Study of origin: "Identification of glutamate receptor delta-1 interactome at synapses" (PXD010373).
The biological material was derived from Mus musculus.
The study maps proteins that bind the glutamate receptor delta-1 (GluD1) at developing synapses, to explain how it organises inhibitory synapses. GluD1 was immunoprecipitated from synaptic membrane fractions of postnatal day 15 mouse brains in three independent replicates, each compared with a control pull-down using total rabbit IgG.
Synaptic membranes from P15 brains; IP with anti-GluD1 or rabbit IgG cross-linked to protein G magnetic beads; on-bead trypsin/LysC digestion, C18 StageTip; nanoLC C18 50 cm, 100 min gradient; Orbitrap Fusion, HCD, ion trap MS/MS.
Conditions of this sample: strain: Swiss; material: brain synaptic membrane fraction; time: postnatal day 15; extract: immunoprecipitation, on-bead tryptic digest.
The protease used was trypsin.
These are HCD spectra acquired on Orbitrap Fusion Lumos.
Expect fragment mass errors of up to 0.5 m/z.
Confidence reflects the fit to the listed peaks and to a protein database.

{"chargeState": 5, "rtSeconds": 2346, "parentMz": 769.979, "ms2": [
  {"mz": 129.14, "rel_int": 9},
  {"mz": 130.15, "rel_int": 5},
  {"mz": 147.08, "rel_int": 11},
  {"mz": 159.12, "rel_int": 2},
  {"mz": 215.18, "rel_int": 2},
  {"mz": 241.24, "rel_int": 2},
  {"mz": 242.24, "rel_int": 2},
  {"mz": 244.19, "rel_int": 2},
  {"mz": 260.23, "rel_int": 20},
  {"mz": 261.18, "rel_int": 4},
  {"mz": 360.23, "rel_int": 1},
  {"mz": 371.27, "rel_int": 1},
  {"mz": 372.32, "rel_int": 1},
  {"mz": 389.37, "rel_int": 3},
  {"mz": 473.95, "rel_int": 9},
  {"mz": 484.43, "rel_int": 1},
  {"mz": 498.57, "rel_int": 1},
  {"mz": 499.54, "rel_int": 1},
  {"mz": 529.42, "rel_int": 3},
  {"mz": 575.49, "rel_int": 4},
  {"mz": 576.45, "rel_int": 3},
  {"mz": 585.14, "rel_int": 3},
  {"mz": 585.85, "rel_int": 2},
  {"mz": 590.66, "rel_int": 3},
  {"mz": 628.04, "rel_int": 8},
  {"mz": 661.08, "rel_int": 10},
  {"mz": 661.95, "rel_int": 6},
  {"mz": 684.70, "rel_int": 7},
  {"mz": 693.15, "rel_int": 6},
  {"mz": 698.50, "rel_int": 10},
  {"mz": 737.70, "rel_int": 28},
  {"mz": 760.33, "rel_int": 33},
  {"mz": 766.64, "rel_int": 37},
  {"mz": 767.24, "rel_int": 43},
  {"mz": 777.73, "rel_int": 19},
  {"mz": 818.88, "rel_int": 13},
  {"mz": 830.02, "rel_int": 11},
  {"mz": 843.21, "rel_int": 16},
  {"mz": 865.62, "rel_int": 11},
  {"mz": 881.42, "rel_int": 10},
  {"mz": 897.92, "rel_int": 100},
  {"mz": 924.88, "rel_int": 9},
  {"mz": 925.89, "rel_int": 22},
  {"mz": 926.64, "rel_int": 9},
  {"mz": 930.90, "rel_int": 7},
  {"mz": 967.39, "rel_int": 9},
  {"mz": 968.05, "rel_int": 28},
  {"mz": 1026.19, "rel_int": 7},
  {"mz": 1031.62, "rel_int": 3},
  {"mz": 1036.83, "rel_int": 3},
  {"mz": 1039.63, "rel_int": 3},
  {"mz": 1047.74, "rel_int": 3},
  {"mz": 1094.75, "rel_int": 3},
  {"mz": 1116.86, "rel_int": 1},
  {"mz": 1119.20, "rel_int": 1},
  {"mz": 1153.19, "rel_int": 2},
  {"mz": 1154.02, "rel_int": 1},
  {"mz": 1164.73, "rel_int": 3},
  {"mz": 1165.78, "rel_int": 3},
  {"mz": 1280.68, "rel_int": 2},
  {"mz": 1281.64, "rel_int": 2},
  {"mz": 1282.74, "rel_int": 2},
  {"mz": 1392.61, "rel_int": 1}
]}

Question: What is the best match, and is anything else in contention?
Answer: DVIRPSLSREEHVPHQGLHHSDNMQHAYWELK
Probability: 99%

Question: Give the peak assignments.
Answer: 147.08 -> y1+ +K, 260.23 -> y2+ +L, 389.37 -> y3+ +E, 575.49 -> y4+ +W, 473.95 -> y7++ +HAY, 830.02 -> y13++, 1047.74 -> y17++, 1164.73 -> y19++ +PH, 215.18 -> b2+ +DV, 760.33 -> b13++, 1026.19 -> b18++, 1094.75 -> b19++ +H, 843.21 -> b22+++ +HSD, 881.42 -> b23+++ +N, 924.88 -> b24+++ +M, 129.14 -> y1-H2O+, 242.24 -> y2-H2O+, 766.64 -> precursor-H2O^5, 159.12 -> imm(W)